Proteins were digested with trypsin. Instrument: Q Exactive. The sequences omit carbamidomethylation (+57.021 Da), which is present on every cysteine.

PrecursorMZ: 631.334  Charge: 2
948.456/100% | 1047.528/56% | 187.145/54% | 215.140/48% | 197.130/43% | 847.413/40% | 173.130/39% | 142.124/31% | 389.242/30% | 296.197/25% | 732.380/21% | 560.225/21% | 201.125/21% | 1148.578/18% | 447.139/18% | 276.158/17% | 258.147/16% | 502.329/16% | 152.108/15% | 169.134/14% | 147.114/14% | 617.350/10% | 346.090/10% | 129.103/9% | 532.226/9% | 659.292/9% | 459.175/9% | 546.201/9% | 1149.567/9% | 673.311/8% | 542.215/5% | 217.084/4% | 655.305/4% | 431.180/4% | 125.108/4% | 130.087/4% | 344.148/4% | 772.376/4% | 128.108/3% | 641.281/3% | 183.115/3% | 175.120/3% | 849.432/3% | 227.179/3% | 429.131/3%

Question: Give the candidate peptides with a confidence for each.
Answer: LTVTDDDIIEK
Est. probability: 0.99

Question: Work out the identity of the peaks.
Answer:
129.103 → y1-H2O
130.087 → y1-NH3
147.114 → y1
173.130 → int(TV-CO)
183.115 → int(TV-H2O)
187.145 → a2
197.130 → b2-H2O
201.125 → int(TV)
215.140 → b2
217.084 → int(TD)
227.179 → int(II)
258.147 → y2-H2O
276.158 → y2
296.197 → b3-H2O
344.148 → int(DDI)
346.090 → int(DDD)
389.242 → y3
431.180 → int(VTDD)
447.139 → int(TDDD)
459.175 → int(DDDI)
502.329 → y4
617.350 → y5
732.380 → y6
847.413 → y7
948.456 → y8
1047.528 → y9
1148.578 → y10

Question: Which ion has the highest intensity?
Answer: m/z 948.456 is assigned as y8, that is, the last 8 residues (TDDDIIEK), charge 1+.

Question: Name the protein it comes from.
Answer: Ubiquitin-activating enzyme E1 1 (UBA1, P93028), residues 524 to 534 (shared; other genes: 3).